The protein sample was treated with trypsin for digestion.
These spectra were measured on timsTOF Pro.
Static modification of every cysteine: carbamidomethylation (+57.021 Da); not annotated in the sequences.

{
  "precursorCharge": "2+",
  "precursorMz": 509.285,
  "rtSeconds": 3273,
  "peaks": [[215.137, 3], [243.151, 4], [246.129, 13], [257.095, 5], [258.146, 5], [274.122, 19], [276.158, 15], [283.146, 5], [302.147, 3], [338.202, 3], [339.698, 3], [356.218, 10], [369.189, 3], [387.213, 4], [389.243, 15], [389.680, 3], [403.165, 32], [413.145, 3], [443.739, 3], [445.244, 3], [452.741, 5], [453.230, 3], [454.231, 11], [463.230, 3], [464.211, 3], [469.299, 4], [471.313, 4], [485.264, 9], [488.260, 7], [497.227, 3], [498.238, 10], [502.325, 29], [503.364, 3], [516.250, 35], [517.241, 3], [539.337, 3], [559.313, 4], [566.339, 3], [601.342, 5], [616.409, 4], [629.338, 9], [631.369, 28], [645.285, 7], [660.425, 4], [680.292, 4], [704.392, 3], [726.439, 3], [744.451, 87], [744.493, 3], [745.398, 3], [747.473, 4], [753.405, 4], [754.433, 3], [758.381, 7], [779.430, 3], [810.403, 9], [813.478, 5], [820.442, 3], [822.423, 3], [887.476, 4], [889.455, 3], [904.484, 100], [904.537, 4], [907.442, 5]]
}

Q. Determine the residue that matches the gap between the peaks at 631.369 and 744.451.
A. They sit 113.082 apart, and that matches leucine or isoleucine (L/I) (residue mass 113.084).

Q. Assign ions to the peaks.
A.
- y7, 904.484
- y6, 744.451
- b4, 516.250
- int. CLE, 403.165
- y4, 502.325
- y5, 631.369
- b2, 274.122
- y3, 389.243
- y2, 276.158
- a2, 246.129
- b4-H2O, 498.238
- int. LEI, 356.218
- int. EILE, 485.264
- b5, 629.338
- y7^2+, 452.741
- a5, 601.342
- y2-H2O, 258.146
- y4-NH3^2+, 243.151
- b3, 387.213
- b3-H2O, 369.189
- y6-H2O, 726.439
- y7-H2O^2+, 443.739

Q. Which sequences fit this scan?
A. ICLEILEK
Reliability: 0.99
Other contenders: none found

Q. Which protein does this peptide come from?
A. Ribosome maturation protein SBDS (EDS130_LOCUS15959, A0A814IDT8, Adineta ricciae), residues 85 to 92 (other genes whose proteins hold it: 4).

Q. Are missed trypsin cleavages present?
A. Missed sites: 0.